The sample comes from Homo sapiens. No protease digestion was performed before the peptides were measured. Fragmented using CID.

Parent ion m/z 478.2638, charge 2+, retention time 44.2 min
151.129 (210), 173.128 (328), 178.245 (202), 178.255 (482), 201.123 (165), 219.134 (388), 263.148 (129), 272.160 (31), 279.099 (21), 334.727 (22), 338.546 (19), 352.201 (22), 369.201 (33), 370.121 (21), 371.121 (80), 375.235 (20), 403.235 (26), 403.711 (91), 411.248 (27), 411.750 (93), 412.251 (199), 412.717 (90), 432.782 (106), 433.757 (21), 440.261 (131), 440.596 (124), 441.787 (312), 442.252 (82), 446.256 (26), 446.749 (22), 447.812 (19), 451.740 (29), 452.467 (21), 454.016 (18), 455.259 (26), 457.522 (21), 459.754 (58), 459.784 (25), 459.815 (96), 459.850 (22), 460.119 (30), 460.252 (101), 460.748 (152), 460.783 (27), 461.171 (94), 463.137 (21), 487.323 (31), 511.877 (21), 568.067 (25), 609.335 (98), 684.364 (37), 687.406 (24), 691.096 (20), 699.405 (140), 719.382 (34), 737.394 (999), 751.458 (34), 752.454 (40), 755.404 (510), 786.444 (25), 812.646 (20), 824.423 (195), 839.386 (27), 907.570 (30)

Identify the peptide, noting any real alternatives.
{"SLASHIQSL": "confident"}

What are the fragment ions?
219.134 is y2, 684.364 is y6, 755.404 is y7, 201.123 is b2, 272.160 is b3, 609.335 is b6, 737.394 is b7, 369.201 is b7^2, 824.423 is b8, 412.717 is b8^2, 719.382 is b7-H2O, 403.711 is b8-H2O^2, 173.128 is a2

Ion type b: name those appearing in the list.
b2, b3, b6, b7 and b8.

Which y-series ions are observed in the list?
y2, y6 and y7.